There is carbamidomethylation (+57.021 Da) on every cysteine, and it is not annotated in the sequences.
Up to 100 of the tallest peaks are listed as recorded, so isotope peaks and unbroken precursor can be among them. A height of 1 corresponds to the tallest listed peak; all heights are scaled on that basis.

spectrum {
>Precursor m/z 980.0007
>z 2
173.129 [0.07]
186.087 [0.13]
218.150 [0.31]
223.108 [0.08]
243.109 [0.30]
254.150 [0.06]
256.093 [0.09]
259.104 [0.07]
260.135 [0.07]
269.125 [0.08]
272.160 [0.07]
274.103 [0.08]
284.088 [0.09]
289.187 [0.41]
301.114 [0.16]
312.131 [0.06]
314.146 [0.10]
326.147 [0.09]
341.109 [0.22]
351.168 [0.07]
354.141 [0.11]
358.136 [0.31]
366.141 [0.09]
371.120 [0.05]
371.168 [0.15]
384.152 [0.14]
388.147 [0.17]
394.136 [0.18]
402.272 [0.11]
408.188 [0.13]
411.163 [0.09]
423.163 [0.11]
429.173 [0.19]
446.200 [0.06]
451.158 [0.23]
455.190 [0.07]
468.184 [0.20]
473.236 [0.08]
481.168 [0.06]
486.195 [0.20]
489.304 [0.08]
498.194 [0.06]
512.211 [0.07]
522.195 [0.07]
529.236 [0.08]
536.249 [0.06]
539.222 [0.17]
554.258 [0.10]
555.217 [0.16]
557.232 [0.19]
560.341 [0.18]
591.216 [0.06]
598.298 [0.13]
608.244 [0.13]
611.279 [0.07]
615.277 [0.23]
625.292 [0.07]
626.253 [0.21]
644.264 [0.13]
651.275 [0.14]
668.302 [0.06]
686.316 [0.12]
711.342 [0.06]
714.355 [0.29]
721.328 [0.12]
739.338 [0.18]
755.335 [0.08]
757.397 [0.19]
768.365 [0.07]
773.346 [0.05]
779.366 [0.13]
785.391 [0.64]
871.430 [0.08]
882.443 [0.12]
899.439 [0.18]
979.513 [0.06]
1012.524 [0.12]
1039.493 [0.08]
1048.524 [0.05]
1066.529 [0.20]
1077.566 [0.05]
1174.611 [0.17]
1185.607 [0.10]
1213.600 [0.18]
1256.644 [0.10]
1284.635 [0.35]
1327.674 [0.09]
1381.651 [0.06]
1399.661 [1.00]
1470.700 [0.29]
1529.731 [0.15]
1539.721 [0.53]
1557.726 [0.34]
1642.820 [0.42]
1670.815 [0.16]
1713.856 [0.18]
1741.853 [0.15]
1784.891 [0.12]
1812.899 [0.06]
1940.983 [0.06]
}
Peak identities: 218.150 [y2] | 289.187 [y3] | 402.272 [y4] | 489.304 [y5] | 560.341 [y6] | 1077.566 [y11] | 1174.611 [y12] | 259.104 [b3] | 388.147 [b4] | 714.355 [b7] | 785.391 [b8] | 882.443 [b9] | 1066.529 [b11] | 1213.600 [b12] | 1284.635 [b13] | 1399.661 [b14] | 1470.700 [b15] | 1557.726 [b16] | 779.366 [b16²⁺] | 1670.815 [b17] | 1741.853 [b18] | 871.430 [b18²⁺] | 1812.899 [b19] | 272.160 [y3-NH3] | 371.120 [b4-NH3] | 768.365 [b8-NH3] | 1048.524 [b11-H2O] | 598.298 [b12-H2O²⁺] | 1381.651 [b14-H2O] | 1539.721 [b16-H2O] | 757.397 [a8] | 1185.607 [a12] | 1256.644 [a13] | 1529.731 [a16] | 1642.820 [a17] | 1713.856 [a18] | 1784.891 [a19] | 256.093 [int DAS-H2O] | 274.103 [int DAS] | 301.114 [int GNE] | 615.277 [int PPSFAD]
Peptide: SGNEIGRAPPSFADASIAAK 0.99
Modified residues: none
Chemical formula: C84H135N25O29
Monoisotopic mass: 1957.9858 Da
Intensity explained: 55%
From protein: F-ATPase gamma subunit (CELE_Y69A2AR.18, Q95XJ0)
Position in protein: 154-173
Measured neutral mass: 1957.987 Da
Cleavage: one end was not made by the enzyme
Residues the ladder does not order: S1-N3, I5-R7, P10-S11

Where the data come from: Taxon: Caenorhabditis elegans. Sample conditions: strain: syp-4::ha(ie29); gfp::cosa-1(meIs8); genotype: HA-tagged SYP-4, GFP-tagged COSA-1; material: meiotic nuclei from germline; time: young adult (48 hours after L1); medium: peptone-enriched nematode growth medium with E. coli OP50; treatment: bait: anti-HA antibody (SYP-4::HA); extract: anti-HA immunoprecipitation, in-gel digestion. Digestion enzyme: chymotrypsin.